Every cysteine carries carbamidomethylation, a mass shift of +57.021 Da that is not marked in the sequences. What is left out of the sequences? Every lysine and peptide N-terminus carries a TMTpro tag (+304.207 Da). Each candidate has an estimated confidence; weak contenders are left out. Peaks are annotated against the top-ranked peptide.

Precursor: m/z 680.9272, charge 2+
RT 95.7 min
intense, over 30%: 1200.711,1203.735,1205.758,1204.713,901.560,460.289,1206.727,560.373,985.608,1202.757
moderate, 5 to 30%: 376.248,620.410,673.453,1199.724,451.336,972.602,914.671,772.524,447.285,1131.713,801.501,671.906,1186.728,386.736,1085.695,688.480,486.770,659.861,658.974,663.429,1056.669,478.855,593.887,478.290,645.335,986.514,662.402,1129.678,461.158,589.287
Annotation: 460.289 y4 | 801.501 y7 +LVE | 985.608 y9 +AL | 376.248 b1 +A | 447.285 b2 +A | 560.373 b3 +L | 673.453 b4 +L | 772.524 b5 +V | 901.560 b6 +E | 972.602 b7 +A | 1085.695 b8 +L | 1186.728 b9 +T | 671.906 parent-H2O²⁺
Putative peptide: AALLVEALTR 99%
Mods: only the fixed ones | Error: -0.9 ppm | Explained intensity: 36% | Backbone bonds with an ion: 9 of 9 | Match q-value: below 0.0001 | Organism: Streptomyces formicae | Residues the ladder does not order: none

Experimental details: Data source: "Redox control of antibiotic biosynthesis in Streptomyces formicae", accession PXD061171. Sample origin: Streptomyces formicae. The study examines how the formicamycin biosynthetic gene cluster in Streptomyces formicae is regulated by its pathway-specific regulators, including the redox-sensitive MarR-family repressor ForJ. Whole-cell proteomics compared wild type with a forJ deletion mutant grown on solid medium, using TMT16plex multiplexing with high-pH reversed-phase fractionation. Experimental condition: material: whole-cell biomass; medium: SFM agar; time: 5 days growth. Proteolysis was carried out with trypsin. The instrument was Orbitrap Eclipse, and the fragmentation method was CID.